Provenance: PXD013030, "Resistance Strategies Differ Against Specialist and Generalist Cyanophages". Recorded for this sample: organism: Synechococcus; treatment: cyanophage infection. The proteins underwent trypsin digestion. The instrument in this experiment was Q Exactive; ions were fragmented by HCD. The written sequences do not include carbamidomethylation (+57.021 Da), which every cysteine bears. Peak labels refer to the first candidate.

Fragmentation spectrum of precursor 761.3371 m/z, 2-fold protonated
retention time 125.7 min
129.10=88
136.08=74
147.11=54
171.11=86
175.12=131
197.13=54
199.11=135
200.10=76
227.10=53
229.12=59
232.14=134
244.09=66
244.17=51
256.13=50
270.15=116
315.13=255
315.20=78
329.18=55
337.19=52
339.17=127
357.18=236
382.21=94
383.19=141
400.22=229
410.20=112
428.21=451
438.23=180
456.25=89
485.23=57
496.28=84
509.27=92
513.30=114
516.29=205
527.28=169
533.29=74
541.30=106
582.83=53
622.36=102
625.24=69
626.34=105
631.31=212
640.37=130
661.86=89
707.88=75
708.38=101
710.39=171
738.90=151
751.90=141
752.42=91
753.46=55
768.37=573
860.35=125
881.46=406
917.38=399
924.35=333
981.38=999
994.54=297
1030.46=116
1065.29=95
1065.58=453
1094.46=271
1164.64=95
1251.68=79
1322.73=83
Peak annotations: y1 +R (175.12), y2 +G (232.14), y5 +MM(+15.99)D (625.24), y8 +PSD (924.35), y9 +G (981.38), y10 +I (1094.46), b3 +AGA (200.10), b4 +D (315.13), b5 +L (428.21), b6 +I (541.30), y8-CH4SO (860.35), y9-CH4SO (917.38), y10-CH4SO (1030.46), b5-H2O (410.20), a5 (400.22), a6 (513.30), internal-GAD (244.09), internal-GADL (357.18)
Peptide: AGADLIGPSDMM(+15.99)DGR [50%] or AGADLIGPSDM(+15.99)MDGR [45%]
The peaks do not settle the modification site.
Observed mass: 1520.660 Da